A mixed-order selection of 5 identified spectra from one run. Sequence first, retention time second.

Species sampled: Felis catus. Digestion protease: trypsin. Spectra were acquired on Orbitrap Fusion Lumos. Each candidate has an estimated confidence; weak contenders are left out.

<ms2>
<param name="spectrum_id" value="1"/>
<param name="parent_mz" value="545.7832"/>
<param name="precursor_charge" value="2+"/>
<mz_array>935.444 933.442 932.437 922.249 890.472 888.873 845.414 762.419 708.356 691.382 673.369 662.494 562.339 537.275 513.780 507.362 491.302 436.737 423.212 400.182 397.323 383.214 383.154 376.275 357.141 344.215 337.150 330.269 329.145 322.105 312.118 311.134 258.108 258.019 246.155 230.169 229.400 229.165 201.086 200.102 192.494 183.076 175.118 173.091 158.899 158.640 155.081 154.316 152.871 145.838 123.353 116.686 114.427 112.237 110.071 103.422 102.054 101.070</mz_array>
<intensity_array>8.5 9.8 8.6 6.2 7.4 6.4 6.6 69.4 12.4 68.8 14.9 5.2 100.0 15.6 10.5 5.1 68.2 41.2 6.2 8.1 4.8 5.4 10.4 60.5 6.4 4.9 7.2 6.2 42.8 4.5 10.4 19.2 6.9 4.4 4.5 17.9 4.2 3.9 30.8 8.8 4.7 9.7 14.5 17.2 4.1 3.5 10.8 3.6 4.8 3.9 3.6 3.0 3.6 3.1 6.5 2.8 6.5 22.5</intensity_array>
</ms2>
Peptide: AEQAEADK(+229.16) (high)
Annotation:
| m/z | ion |
|---|---|
| 376.28 | y1+ |
| 491.30 | y2+ |
| 562.34 | y3+ |
| 691.38 | y4+ |
| 762.42 | y5+ |
| 890.47 | y6+ |
| 201.09 | b2+ |
| 329.15 | b3+ |
| 400.18 | b4+ |
| 673.37 | y4-H2O+ |
| 436.74 | y6-H2O++ |
| 183.08 | b2-H2O+ |
| 311.13 | b3-H2O+ |
| 312.12 | b3-NH3+ |
| 383.15 | b4-NH3+ |
| 173.09 | a2+ |
| 200.10 | internal QA |
| 258.11 | internal EQ |
| 101.07 | immonium Q |
| 102.05 | immonium E |
| 230.17 | intact tag |
tR = 16.4 min

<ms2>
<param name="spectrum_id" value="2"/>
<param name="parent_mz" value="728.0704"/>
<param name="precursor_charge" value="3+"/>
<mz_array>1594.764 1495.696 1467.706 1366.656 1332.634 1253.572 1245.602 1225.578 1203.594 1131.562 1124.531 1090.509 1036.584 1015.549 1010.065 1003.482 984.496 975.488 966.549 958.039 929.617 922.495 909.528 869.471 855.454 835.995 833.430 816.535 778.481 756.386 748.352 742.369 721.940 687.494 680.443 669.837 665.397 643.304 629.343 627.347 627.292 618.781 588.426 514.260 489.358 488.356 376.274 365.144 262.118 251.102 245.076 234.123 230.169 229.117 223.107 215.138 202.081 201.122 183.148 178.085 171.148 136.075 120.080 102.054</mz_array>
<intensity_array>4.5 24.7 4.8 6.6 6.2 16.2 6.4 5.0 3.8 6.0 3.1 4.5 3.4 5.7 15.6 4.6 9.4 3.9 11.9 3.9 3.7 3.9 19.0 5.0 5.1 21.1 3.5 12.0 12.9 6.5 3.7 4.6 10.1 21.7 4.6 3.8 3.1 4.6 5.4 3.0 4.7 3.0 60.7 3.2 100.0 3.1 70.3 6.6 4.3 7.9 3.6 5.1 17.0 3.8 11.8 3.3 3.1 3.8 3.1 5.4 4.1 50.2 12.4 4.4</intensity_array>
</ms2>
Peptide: YSNFDILRDELEVVLK(+229.16) (high)
Annotation:
| m/z | ion |
|---|---|
| 376.27 | y1+ |
| 489.36 | y2+ |
| 588.43 | y3+ |
| 687.49 | y4+ |
| 816.54 | y5+ |
| 929.62 | y6+ |
| 665.40 | y9++ |
| 721.94 | y10++ |
| 778.48 | y11++ |
| 836.00 | y12++ |
| 909.53 | y13++ |
| 966.55 | y14++ |
| 1010.07 | y15++ |
| 251.10 | b2+ |
| 365.14 | b3+ |
| 1124.53 | b9+ |
| 1253.57 | b10+ |
| 627.29 | b10++ |
| 1366.66 | b11+ |
| 1495.70 | b12+ |
| 748.35 | b12++ |
| 1594.76 | b13+ |
| 958.04 | y14-NH3++ |
| 618.78 | b10-NH3++ |
| 223.11 | a2+ |
| 1225.58 | a10+ |
| 1467.71 | a12+ |
| 201.12 | internal DI-CO |
| 202.08 | internal SN |
| 229.12 | internal DI |
| 234.12 | internal NF-CO |
| 245.08 | internal DE |
| 262.12 | internal NF |
| 514.26 | internal LRDE |
| 102.05 | immonium E |
| 120.08 | immonium F |
| 136.08 | immonium Y |
| 230.17 | intact tag |
tR = 154.7 min

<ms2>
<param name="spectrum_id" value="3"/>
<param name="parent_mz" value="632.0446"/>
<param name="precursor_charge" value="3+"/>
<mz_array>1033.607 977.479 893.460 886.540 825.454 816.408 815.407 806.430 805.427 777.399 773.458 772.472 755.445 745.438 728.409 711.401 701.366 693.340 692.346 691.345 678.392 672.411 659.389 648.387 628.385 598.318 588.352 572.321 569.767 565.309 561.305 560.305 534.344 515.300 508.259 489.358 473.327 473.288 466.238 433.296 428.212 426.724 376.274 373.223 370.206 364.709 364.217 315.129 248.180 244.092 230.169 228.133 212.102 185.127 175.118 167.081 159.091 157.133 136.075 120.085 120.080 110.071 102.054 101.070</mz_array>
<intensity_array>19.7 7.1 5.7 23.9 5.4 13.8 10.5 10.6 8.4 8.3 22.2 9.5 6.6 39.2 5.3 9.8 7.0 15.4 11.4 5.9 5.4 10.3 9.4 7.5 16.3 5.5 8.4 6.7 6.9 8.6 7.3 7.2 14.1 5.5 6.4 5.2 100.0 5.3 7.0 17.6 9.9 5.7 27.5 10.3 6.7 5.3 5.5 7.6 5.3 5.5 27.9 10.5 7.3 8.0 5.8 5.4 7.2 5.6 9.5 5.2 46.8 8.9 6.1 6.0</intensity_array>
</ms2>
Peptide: INEAIVAVQAIIADPK(+229.16) (high)
Annotation:
| m/z | ion |
|---|---|
| 376.27 | y1+ |
| 473.33 | y2+ |
| 588.35 | y3+ |
| 659.39 | y4+ |
| 772.47 | y5+ |
| 228.13 | b2+ |
| 428.21 | b4+ |
| 711.40 | b7+ |
| 755.45 | y5-NH3+ |
| 315.13 | internal NEA |
| 370.21 | internal AVQA |
| 101.07 | immonium Q |
| 102.05 | immonium E |
| 230.17 | intact tag |
tR = 146.3 min

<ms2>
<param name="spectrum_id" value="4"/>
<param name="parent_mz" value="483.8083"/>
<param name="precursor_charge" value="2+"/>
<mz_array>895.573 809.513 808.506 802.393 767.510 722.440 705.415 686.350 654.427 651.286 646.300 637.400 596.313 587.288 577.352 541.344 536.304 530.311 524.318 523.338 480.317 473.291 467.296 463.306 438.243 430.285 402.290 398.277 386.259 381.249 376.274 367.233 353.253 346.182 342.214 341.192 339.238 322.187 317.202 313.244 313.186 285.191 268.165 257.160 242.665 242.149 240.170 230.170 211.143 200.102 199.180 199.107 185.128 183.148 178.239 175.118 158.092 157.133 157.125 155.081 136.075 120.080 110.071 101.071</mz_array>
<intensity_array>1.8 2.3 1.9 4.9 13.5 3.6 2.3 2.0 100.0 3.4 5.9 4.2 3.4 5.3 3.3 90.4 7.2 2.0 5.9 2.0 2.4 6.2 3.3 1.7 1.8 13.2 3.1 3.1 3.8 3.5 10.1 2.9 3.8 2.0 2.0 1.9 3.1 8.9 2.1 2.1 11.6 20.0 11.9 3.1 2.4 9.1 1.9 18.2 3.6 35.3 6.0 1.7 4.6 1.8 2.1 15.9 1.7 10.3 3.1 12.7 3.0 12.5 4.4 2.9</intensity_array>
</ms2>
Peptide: AGAILGPLVR (high)
Annotation:
| m/z | ion |
|---|---|
| 175.12 | y1+ |
| 541.34 | y5+ |
| 654.43 | y6+ |
| 767.51 | y7+ |
| 895.57 | y9+ |
| 200.10 | b3+ |
| 313.19 | b4+ |
| 158.09 | y1-NH3+ |
| 257.16 | y2-NH3+ |
| 467.30 | y4-NH3+ |
| 524.32 | y5-NH3+ |
| 637.40 | y6-NH3+ |
| 101.07 | a2+ |
| 285.19 | a4+ |
| 155.08 | internal GP |
| 157.13 | internal AI-CO |
| 183.15 | internal PL-CO |
| 185.13 | internal AI |
| 211.14 | internal PL |
| 242.15 | internal GAI |
| 268.17 | internal LGP |
| 367.23 | internal GPLV |
| 381.25 | internal ILGP |
tR = 63.0 min

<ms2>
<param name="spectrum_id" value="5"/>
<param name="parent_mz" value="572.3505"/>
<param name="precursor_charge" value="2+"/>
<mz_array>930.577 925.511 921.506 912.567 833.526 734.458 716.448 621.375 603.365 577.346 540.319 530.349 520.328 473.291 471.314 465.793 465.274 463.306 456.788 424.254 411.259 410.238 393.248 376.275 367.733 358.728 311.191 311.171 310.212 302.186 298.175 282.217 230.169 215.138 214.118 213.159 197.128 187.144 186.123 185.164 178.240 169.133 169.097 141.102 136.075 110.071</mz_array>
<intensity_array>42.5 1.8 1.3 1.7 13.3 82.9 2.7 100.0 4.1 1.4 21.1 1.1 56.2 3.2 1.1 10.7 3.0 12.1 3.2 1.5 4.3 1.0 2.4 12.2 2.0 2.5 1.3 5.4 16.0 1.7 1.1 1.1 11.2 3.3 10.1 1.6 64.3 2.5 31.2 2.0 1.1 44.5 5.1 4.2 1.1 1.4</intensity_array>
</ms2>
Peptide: NVPVITGSK(+229.16) (high)
Annotation:
| m/z | ion |
|---|---|
| 376.28 | y1+ |
| 463.31 | y2+ |
| 520.33 | y3+ |
| 621.38 | y4+ |
| 311.19 | y4++ |
| 734.46 | y5+ |
| 367.73 | y5++ |
| 833.53 | y6+ |
| 930.58 | y7+ |
| 465.79 | y7++ |
| 214.12 | b2+ |
| 311.17 | b3+ |
| 410.24 | b4+ |
| 603.37 | y4-H2O+ |
| 302.19 | y4-H2O++ |
| 716.45 | y5-H2O+ |
| 358.73 | y5-H2O++ |
| 912.57 | y7-H2O+ |
| 456.79 | y7-H2O++ |
| 186.12 | a2+ |
| 169.13 | internal VP-CO |
| 185.16 | internal VI-CO |
| 187.14 | internal IT-CO |
| 197.13 | internal VP |
| 213.16 | internal VI |
| 215.14 | internal IT |
| 310.21 | internal PVI |
| 411.26 | internal PVIT |
| 230.17 | intact tag |
tR = 35.0 min